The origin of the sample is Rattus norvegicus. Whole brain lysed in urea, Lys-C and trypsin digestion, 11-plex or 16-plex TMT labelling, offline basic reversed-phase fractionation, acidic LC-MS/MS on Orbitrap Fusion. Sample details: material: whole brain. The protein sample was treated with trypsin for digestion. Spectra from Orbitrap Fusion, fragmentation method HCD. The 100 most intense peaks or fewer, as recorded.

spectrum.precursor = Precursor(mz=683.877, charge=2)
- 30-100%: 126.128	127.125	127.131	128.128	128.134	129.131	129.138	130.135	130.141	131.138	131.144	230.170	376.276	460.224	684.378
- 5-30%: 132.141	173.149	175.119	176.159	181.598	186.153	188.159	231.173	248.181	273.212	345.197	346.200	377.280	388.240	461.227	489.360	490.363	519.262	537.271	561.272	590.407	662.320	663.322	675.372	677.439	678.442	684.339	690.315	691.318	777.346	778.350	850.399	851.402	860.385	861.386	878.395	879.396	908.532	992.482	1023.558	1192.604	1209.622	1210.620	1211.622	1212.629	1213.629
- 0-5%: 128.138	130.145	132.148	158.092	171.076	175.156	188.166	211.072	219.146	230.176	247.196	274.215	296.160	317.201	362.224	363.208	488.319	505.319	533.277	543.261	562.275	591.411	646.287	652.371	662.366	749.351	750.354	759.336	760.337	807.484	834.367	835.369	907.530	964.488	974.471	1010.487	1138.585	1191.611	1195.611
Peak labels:
- 376.276: y1 +K(+229.16)
- 489.360: y2 +L
- 590.407: y3 +T
- 677.439: y4 +S
- 907.530: y6 +TE
- 345.197: b1 +(+229.16)-D
- 460.224: b2 +D
- 561.272: b3 +T
- 690.315: b4 +E
- 777.346: b5 +S
- 878.395: b6 +T
- 543.261: b3-H2O
- 759.336: b5-H2O
- 860.385: b6-H2O
- 317.201: a1
- 533.277: a3
- 662.320: a4
- 749.351: a5
- 850.399: a6
- 230.170: intact tag
- 126.128: reporter
- 127.125: reporter
- 127.131: reporter
- 128.128: reporter
- 128.134: reporter
- 128.138: reporter
- 129.131: reporter
- 129.138: reporter
- 130.135: reporter
- 130.141: reporter
- 130.145: reporter
- 131.138: reporter
- 131.144: reporter
- 132.141: reporter M+1
- 132.148: reporter M+1
- 231.173: intact tag M+1
- 346.200: b1 M+1
- 377.280: y1 M+1
- 461.227: b2 M+1
- 490.363: y2 M+1
- 562.275: b3 M+1
- 591.411: y3 M+1
- 663.322: a4 M+1
- 678.442: y4 M+1
- 691.318: b4 M+1
- 778.350: b5 M+1
Interpretation: (+229.16)-DDTESTLK(+229.16), 99%
PTMs: a TMT 6/10/11-plex tag on the N-terminus and a TMT 6/10/11-plex tag on K8 | Molecular formula: C52[13C]8H101N11[15N]2O22 | Monoisotopic mass: 1365.7393 Da | Intensity explained: 78% | Bonds covered: 7 of 7 | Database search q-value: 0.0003 | Order not shown by the fragments: none